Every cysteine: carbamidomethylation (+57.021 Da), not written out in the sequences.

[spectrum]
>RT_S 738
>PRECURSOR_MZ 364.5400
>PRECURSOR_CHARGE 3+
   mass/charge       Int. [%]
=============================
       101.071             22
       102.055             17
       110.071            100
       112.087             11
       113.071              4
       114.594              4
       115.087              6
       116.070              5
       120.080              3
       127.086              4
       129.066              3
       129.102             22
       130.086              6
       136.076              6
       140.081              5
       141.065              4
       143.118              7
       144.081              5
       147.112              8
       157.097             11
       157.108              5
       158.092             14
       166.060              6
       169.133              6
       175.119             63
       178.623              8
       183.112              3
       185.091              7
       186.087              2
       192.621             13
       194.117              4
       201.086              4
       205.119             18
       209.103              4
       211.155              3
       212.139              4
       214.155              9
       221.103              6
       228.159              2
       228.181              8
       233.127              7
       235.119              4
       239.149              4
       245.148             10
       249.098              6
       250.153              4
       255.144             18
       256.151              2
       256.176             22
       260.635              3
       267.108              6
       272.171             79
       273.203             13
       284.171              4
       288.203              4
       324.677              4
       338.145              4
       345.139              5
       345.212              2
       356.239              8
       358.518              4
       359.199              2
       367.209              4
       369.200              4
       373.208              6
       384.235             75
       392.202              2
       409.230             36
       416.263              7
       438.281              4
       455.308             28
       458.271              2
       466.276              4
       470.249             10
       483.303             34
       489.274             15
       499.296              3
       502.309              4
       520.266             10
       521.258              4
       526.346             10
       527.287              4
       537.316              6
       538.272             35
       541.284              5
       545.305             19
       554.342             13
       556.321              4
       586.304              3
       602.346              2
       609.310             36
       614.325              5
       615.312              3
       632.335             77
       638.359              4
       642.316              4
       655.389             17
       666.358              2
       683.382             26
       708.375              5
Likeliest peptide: RVQVAEHPR (99%)
Molecular formula: C46H78N18O13; Calculated mass: 1090.5996 Da; Error: -1.3 ppm; Cleavages seen: 7 of 8; Protein match: N-acetylgalactosamine kinase (GALK2, Q01415); Taxon: Homo sapiens
Annotation:
175.119: y1
272.171: y2
409.230: y3
205.119: y3(2+)
538.272: y4
609.310: y5
708.375: y6
256.176: b2
384.235: b3
192.621: b3(2+)
483.303: b4
554.342: b5
683.382: b6
157.108: y1-H2O
158.092: y1-NH3
255.144: y2-NH3
392.202: y3-NH3
520.266: y4-H2O
260.635: y4-H2O(2+)
239.149: b2-NH3
120.080: b2-NH3(2+)
367.209: b3-NH3
466.276: b4-NH3
537.316: b5-NH3
666.358: b6-NH3
228.181: a2
356.239: a3
455.308: a4
526.346: a5
655.389: a6
201.086: int. AE
235.119: int. HP
249.098: int. EH-H2O
267.108: int. EH
338.145: int. AEH
101.071: imm(Q)
102.055: imm(E)
110.071: imm(H)
112.087: imm(R-NH3)

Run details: The sample derives from Homo sapiens. Sample conditions: run type: fraction series; strain: MHCC97H; material: cells; health: hepatocellular carcinoma; method: Q Exactive, data-dependent LC-MS/MS. Fragmentation method: HCD.